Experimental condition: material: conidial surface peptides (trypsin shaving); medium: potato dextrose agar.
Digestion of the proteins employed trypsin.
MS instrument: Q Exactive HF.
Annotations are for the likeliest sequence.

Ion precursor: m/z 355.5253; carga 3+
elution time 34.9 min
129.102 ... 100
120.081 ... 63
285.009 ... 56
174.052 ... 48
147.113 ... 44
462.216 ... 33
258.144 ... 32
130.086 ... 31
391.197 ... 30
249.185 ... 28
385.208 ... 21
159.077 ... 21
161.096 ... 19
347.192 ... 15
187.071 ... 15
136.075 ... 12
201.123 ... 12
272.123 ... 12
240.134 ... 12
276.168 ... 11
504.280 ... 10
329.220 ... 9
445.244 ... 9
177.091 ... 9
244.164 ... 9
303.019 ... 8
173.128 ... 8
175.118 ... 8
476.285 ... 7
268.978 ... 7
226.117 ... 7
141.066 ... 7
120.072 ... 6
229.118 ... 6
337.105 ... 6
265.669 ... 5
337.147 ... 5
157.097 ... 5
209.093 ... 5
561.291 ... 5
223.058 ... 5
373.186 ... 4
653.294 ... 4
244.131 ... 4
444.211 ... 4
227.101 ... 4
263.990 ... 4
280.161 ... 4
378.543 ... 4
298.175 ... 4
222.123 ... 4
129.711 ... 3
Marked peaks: y1 +K at 147.11, y3 +AE at 347.19, y4 +D at 462.22, y5 +V at 561.29, b2 +FK at 276.17, b3 +D at 391.20, b4 +I at 504.28, y1-H2O at 129.10, y1-NH3 at 130.09, y2-H2O at 258.14, y4-H2O at 444.21, b3-H2O at 373.19, b4-NH3++ at 244.13, a4 at 476.29, imm F at 120.08
Top hit: FKDIVDAEK
Confidence: very strong, 99%
Molecular formula: C48H77N11O16; Calculated mass: 1063.5550 Da; Precursor mass error: -0.8 ppm; Matched intensity: 49%; Bonds covered: 6 of 8; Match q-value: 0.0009